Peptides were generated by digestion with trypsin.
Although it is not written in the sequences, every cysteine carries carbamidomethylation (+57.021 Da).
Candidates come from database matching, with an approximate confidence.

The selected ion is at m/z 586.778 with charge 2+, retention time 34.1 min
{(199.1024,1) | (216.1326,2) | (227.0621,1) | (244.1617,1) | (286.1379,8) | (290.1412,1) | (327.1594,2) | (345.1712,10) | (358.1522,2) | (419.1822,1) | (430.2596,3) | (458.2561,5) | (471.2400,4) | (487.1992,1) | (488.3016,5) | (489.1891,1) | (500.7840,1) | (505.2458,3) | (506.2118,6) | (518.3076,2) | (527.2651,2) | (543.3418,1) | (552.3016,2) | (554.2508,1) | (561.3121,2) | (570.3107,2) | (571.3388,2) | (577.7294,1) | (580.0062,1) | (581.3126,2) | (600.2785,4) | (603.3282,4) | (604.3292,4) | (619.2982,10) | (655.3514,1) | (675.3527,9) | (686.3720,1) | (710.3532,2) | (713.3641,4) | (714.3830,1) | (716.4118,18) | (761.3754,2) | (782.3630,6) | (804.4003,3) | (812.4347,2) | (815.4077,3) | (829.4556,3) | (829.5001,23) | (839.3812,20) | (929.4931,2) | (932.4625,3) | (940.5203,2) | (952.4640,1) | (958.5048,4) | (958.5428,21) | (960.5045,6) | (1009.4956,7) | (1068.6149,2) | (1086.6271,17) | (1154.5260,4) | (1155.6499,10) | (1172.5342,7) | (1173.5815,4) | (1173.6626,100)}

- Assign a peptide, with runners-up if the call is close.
  YGIGYLSEDR, high, 99%

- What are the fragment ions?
  y2 +DR at 290.1412, y3 +E at 419.1822, y4 +S at 506.2118, y5 +L at 619.2982, y6 +Y at 782.3630, y7 +G at 839.3812, y8 +I at 952.4640, y9 +G at 1009.4956, y9^2 at 505.2458, b5 at 554.2508, y4-NH3 at 489.1891
Probably mixed in: SKEILDELVK (2+, m/z 587.33): b2 at 216.1326, b3 at 345.1712, b4 at 458.2561, y4 at 488.3016, b5 at 571.3388, y5 at 603.3282, y6 at 716.4118, b7 at 815.4077, y7 at 829.5001, y9 at 1086.6271